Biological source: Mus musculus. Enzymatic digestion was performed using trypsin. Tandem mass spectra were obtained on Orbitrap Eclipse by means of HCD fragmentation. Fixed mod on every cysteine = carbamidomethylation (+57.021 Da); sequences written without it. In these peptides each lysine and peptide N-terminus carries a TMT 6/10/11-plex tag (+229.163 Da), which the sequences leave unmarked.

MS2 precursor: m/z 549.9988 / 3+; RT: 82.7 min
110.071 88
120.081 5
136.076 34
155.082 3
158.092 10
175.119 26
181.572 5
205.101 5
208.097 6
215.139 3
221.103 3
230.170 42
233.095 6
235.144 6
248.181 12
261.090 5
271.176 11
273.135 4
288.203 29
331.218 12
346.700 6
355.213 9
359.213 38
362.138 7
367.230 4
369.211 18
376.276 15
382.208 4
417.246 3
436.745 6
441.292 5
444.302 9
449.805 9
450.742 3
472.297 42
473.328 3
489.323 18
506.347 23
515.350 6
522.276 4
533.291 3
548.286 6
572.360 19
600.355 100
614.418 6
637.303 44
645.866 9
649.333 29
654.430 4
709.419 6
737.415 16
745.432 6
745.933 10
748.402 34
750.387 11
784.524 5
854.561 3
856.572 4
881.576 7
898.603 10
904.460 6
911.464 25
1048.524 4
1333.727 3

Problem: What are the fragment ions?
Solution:
376.276,y_1
898.603,y_6
449.805,y_6^2
506.347,y_7^2
359.213,b_1
522.276,b_2
637.303,b_3
750.387,b_4
904.460,b_6
515.350,y_2-NH3
614.418,y_3-NH3
784.524,y_5-NH3
881.576,y_6-NH3
441.292,y_6-NH3^2
331.218,a_1
136.076,immonium Y
230.170,tag ion

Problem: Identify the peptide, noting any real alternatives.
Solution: EYDIPGLVRK (confidence 0.99)
Probable co-eluting peptide: ELQHYVTMELR/3 at m/z 549.96, with y_1 175.119, y_2 288.203, y_3 417.246, b_2 472.297, y_4 548.286, b_3 600.355, y_5 649.333, b_4 737.415, y_6 748.402, y_7 911.464, y_8 1048.524